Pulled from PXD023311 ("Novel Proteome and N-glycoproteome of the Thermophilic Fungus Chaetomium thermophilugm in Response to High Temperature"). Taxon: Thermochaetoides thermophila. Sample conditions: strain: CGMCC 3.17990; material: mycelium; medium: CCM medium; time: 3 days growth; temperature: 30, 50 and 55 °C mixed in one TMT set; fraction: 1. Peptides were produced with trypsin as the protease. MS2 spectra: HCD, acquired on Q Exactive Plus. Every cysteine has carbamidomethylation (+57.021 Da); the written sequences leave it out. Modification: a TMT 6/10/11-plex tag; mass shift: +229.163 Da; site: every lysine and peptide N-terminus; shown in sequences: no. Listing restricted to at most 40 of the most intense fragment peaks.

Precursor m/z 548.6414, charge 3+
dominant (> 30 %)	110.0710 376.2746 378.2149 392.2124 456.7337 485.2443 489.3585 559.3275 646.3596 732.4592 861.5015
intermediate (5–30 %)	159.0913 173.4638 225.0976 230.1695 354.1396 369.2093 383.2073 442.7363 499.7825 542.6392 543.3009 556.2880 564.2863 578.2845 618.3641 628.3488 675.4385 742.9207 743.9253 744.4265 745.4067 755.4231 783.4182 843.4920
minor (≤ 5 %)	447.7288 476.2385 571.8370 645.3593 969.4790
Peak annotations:
mz,ion
376.2746,y1 +K
489.3585,y2 +I
675.4385,y3 +W
732.4592,y4 +G
861.5015,y5 +E
499.7825,y6^2 +H
543.3009,y7^2 +S
559.3275,b3 +TLD
646.3596,b4 +S
783.4182,b5 +H
392.2124,b5^2
456.7337,b6^2 +E
969.4790,b7 +G
485.2443,b7^2
578.2845,b8^2 +W
843.4920,y5-18
628.3488,b4-18
383.2073,b5-18^2
447.7288,b6-18^2
476.2385,b7-18^2
618.3641,a4
755.4231,a5
542.6392,parent-18^3
225.0976,SH internal
354.1396,SHE internal
110.0710,immonium H
159.0913,immonium W
230.1695,tag ion
What it could be:
1. TLDSHEGWIK: 99%
Mods: only the fixed ones | Chemical formula: C69[13C]8H120N16[15N]2O21 | Precursor error: -3.7 ppm | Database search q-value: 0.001 | Protein's organism: Chaetomium thermophilum | Neutral mass: 1642.902 Da | Order not shown by the fragments: T1-D3